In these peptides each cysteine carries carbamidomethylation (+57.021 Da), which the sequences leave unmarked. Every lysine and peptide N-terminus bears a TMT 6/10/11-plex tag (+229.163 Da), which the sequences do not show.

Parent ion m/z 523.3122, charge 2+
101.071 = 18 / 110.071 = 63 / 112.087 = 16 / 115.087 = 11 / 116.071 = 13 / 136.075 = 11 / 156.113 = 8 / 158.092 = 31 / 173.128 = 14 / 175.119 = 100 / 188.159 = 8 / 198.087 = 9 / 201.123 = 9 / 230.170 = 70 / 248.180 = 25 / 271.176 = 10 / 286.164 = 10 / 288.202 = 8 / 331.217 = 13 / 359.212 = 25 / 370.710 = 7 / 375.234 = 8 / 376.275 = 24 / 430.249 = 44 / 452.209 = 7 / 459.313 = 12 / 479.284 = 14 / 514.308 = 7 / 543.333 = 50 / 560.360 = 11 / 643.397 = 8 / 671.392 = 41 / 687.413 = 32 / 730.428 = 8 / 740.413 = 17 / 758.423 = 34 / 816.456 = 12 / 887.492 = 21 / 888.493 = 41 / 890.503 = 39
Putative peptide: EALQSLR
Conf.: almost certain
Lower-ranked matches: none
Mods: only the fixed ones; Chemical formula: C42[13C]4H81N12[15N]O14; Share of listed intensity explained: 62%; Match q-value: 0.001; Order not fixed by the main ion series: none
Fragment ions: immonium Q at 101.07, immonium R-NH3 at 112.09, y1-NH3 at 158.09, SL-CO internal at 173.13, y1 at 175.12, SL internal at 201.12, cleaved tag at 230.17, y2-NH3 at 271.18, y2 at 288.20, a1 at 331.22, b1 at 359.21, y3 at 375.23, b2 at 430.25, p-H2O++ at 514.31, b3 at 543.33, a4 at 643.40, b4 at 671.39, y6 at 687.41, a5 at 730.43, b5-H2O at 740.41, b5 at 758.42

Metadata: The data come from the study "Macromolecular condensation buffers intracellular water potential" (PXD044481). The sample under study is from Mus musculus. The sample: material: primary lung fibroblasts; tmt channels: control, hypoosmotic, hyperosmotic, low temperature, high temperature (duplicates) mixed in one run. The digesting enzyme was trypsin. Tandem mass spectra were obtained on Q Exactive by means of HCD fragmentation.